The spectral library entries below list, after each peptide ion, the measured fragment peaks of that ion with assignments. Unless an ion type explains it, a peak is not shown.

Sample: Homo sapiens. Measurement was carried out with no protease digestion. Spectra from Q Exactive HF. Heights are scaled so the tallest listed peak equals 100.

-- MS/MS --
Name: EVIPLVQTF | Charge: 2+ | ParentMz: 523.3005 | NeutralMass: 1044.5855
74.061 ... 21 <immonium T>; 84.045 ... 10 <immonium E-18>; 86.097 ... 100 <immonium L/I>; 101.071 ... 15 <immonium Q>; 102.055 ... 4 <a1>; 120.081 ... 49 <immonium F>; 166.086 ... 68 <y1>; 183.149 ... 25 <int. IP-28>
185.165 ... 2 <int. VI-28>; 201.123 ... 41 <a2>; 211.108 ... 14 <b2-18>; 211.144 ... 45 <int. IP>; 212.102 ... 3 <int. QT-18>; 213.160 ... 2 <int. VI>; 228.134 ... 12 <int. VQ>; 229.118 ... 66 <b2>
230.112 ... 2 <int. QT>; 249.123 ... 10 <y2-18>; 267.134 ... 47 <y2>; 310.212 ... 36 <int. VIP>; 324.191 ... 7 <b3-18>; 329.182 ... 2 <int. VQT>; 342.202 ... 11 <b3>; 377.181 ... 20 <y3-18>
378.163 ... 2 <y3-17>; 395.192 ... 3 <y3>; 421.244 ... 7 <b4-18>; 423.297 ... 3 <int. VIPL>; 438.270 ... 28 <int. PLVQ>; 439.254 ... 10 <b4>; 476.249 ... 8 <y4-18>; 534.327 ... 9 <b5-18>
552.339 ... 16 <b5>; 651.408 ... 8 <b6>; 686.387 ... 30 <y6-18>; 704.395 ... 17 <y6>
Estimated probability: 0.99